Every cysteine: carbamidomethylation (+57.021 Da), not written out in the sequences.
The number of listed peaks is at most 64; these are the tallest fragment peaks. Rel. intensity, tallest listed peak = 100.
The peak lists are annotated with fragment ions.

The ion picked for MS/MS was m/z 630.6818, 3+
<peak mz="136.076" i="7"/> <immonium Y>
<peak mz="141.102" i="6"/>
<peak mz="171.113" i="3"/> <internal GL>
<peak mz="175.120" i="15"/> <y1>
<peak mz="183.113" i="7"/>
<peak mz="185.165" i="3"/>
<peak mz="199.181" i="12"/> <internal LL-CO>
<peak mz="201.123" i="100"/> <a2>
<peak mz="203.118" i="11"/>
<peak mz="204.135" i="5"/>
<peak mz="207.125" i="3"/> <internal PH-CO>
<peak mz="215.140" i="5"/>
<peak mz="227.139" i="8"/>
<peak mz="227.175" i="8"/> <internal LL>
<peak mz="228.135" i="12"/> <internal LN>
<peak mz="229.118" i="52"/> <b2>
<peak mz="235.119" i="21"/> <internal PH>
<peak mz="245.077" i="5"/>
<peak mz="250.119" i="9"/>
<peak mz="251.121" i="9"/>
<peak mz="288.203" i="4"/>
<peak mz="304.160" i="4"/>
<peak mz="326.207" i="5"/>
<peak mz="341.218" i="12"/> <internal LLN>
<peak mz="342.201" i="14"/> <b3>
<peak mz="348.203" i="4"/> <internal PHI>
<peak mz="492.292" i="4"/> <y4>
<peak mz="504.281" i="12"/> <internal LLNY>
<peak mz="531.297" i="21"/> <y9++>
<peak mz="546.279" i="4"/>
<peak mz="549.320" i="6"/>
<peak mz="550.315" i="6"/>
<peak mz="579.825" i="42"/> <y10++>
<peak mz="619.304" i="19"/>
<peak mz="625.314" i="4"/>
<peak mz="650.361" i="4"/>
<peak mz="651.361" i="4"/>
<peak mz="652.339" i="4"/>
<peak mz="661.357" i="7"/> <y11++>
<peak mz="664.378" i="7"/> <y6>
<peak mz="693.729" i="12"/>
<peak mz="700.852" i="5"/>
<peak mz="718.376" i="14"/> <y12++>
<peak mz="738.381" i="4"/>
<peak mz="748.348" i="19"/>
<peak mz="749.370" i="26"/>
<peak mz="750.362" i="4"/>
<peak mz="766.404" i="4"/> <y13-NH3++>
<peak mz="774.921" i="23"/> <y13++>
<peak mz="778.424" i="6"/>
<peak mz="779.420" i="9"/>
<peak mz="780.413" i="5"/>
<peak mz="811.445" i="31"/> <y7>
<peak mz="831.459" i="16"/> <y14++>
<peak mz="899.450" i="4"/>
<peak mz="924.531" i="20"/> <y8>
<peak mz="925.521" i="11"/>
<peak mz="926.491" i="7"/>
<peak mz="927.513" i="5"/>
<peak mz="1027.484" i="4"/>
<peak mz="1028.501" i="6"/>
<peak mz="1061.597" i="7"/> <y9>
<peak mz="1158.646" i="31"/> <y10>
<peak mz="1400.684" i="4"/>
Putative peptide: DLLLNYPHIFTAGLFR
Match confidence: confident
Elemental formula: C91H136N22O22
Monoisotopic mass: 1889.0200 Da
Source protein: Saccharopine dehydrogenase NADP binding domain-containing protein (PSYICH_LOCUS12956, A0A9P0D3T0)
Precursor neutral mass: 1889.024 Da

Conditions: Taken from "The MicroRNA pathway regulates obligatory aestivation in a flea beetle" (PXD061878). In terms of species, the sample is from Psylliodes chrysocephalus. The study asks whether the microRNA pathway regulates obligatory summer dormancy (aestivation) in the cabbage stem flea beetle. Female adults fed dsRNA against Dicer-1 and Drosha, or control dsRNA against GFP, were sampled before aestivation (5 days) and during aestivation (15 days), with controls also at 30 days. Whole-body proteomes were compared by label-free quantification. Conditions of this sample: material: whole body, adult females (pool of 4). Digestion enzyme: trypsin. Precursors were fragmented using HCD; instrument: Q Exactive.